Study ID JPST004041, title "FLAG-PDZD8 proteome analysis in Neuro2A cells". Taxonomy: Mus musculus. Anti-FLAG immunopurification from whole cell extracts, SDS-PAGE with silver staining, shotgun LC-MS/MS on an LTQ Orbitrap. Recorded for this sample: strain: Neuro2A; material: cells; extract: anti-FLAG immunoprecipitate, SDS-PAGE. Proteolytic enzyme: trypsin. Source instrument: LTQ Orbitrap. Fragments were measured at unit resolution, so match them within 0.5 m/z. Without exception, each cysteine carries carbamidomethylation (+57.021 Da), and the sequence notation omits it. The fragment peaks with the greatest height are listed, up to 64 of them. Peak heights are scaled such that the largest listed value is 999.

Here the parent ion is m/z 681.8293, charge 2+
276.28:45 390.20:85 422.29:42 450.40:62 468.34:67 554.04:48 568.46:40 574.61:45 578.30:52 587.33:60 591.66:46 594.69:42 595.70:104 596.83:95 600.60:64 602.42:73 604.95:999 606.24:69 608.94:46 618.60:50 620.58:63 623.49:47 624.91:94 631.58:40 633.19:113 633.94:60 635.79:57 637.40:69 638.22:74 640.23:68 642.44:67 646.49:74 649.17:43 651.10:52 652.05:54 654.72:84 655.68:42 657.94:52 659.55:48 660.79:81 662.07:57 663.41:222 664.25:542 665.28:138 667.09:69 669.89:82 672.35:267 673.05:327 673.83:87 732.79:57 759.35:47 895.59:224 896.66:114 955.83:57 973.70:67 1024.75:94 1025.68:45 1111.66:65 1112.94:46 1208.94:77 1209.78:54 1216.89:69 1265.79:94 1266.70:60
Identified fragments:
y2 +EK: 276.28
y3 +N: 390.20
y7: 895.59
y8 +E: 1024.75
y9 +S: 1111.66
y10++ +P: 604.95
y11 +G: 1265.79
b5: 468.34
b6 +Y: 631.58
b9 +QTL: 973.70
b11 +NE: 1216.89
b5-H2O: 450.40
prec-H2O++: 673.05
y7 M+1: 896.66
y8 M+1: 1025.68
y11 M+1: 1266.70
Peptide: PGPSEYQTLNEK
Assignment confidence: 0.99
Calculated monoisotopic mass: 1361.6463 Da
Share of listed intensity explained: 39%
Cleavages seen: 9 of 11
Source protein: Protein prune homolog 2 (Prune2, Q52KR3)
Order not fixed by the main ion series: Q7-L9